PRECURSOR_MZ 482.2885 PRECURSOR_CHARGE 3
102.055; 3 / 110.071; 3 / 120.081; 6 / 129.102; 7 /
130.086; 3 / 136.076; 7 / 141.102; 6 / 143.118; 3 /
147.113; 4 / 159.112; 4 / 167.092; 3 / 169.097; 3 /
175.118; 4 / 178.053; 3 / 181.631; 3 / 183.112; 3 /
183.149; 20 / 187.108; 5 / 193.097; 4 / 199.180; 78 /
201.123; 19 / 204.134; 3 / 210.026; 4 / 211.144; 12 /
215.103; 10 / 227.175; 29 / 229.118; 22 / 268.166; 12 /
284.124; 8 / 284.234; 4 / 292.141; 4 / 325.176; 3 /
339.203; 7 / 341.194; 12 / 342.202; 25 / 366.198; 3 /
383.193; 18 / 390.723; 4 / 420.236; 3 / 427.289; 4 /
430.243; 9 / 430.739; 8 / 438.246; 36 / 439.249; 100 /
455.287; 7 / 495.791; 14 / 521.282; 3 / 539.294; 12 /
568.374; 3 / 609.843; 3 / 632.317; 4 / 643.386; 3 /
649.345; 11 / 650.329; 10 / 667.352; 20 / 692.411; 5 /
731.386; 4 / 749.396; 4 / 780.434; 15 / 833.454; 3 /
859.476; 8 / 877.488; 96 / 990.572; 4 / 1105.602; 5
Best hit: LLLDIPLQTPH[Carbamidomethyl]K
Confidence in the match: 0.75
Lower-ranked matches: other, 0.25
Observed mass: 1443.844 Da
Peak labels:
147.113	y1 +K
341.194	y2 +H[Carbamidomethyl]
438.246	y3 +P
539.294	y4 +T
667.352	y5 +Q
780.434	y6 +L
390.723	y6(2+)
877.488	y7 +P
439.249	y7(2+)
990.572	y8 +I
495.791	y8(2+)
1105.602	y9 +D
609.843	y10(2+) +L
227.175	b2 +LL
455.287	b4 +LD
568.374	b5 +I
129.102	y1-H2O
130.086	y1-NH3
420.236	y3-H2O
521.282	y4-H2O
649.345	y5-H2O
650.329	y5-NH3
325.176	y5-H2O(2+)
859.476	y7-H2O
430.243	y7-H2O(2+)
430.739	y7-NH3(2+)
199.180	a2
427.289	a4
183.149	int(IP-CO)
201.123	int(LD-CO)
211.144	int(IP)
229.118	int(LD)
292.141	int(PH[Carbamidomethyl])
339.203	int(PLQ)
342.202	int(LLD)
731.386	int(PLQTPH[Carbamidomethyl])
110.071	Imm-H

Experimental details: The sample comes from Mus musculus. Sample conditions: material: keratinocytes; genotype: Cre-inducible TurboID-MAP3K1 transgenic. Digestion: trypsin. Measured on Orbitrap Eclipse (HCD).